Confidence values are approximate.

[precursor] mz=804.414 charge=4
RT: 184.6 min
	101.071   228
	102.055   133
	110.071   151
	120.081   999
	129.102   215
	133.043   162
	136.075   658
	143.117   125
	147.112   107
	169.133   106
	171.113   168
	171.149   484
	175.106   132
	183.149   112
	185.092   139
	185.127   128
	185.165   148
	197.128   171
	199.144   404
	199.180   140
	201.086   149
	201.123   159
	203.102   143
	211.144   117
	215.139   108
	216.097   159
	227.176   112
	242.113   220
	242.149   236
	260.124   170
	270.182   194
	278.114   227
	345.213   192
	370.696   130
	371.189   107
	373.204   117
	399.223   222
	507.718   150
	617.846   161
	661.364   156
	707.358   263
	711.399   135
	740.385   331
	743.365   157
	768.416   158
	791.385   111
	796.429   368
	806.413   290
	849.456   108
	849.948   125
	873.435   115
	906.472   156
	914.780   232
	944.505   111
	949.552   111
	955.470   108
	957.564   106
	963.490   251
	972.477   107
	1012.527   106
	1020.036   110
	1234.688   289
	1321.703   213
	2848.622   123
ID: VVAELQAGTC(cam)FINNYNVSPVELPFGGYKK (probable, 90%)
Matched intensity: 61%
Protein match: 4-trimethylaminobutyraldehyde dehydrogenase (ALDH9A1, P49189)
Position in protein: 434-462
Measured neutral mass: 3213.627 Da
Residues whose order the peaks leave open: L5-A7, T9-F11, Y15-V17, P19-L22, P23-K28
Interpreted peaks:
  101.071 imm. Q
  102.055 imm. E
  120.081 imm. F
  129.102 y1-H2O
  133.043 imm. C(cam)
  136.075 imm. Y
  143.117 internal VA-CO
  147.112 y1
  169.133 internal PV-CO
  171.113 internal VA
  171.149 a2
  183.149 internal LP-CO
  185.092 internal SP
  197.128 internal PV
  199.144 b2
  201.086 internal AE
  211.144 internal LP
  242.149 internal LQ
  270.182 b3
  278.114 internal NY
  371.189 internal ELQ
  399.223 b4
  617.846 y11++
  661.364 y12++
  711.399 b7
  768.416 b8
  796.429 y7
  849.456 y15++
  906.472 y16++
  963.490 y17++
  1020.036 y18++
  1234.688 y11
  1321.703 y12

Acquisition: The sample under study is from Homo sapiens. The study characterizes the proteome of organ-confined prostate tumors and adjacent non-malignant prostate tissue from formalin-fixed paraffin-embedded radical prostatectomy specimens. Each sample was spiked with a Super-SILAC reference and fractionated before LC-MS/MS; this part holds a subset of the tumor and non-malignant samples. Conditions of this sample: material: prostate tissue (FFPE radical prostatectomy); extract: whole cell protein extract, SAX fractionated; method: Super-SILAC spike-in reference, Q Exactive. The protein sample was treated with trypsin for digestion. Fragmentation = HCD.